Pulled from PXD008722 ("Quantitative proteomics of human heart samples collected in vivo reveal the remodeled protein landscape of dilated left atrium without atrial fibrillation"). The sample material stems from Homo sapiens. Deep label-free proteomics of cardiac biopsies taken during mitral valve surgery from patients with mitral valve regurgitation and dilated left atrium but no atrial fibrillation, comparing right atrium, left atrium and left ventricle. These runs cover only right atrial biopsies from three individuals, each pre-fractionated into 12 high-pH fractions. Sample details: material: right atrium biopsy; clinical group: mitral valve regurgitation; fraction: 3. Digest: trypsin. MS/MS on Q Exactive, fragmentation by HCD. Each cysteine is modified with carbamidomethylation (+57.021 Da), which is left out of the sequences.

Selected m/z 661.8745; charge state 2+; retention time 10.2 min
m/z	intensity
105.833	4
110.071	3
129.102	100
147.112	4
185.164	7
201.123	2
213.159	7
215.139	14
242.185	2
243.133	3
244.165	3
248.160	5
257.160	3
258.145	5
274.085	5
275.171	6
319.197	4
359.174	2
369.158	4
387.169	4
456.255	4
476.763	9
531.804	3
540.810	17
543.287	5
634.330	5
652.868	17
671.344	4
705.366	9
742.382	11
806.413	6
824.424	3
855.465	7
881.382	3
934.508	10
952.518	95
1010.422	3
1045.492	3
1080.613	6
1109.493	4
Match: EIKPLAQSHATK
Probability correct: 50%
Next best: ELKPLAQSHATK 50%
The sequence fits with Ile and with Leu.
Fragment ions, assuming the first: 129.102 is y1-H2O, 952.518 is y9, 652.868 is precursor-H2O++, 540.810 is y10++, 215.139 is a2, 742.382 is y7, 934.508 is y9-H2O, 476.763 is y9++, 855.465 is y8, 1080.613 is y10, 543.287 is y5, 248.160 is y2, 634.330 is internal PLAQSH, 671.344 is y6, 319.197 is y3, 456.255 is y4, 147.112 is y1, 531.804 is y10-H2O++, 110.071 is H immonium, 243.133 is b2, 242.185 is internal IK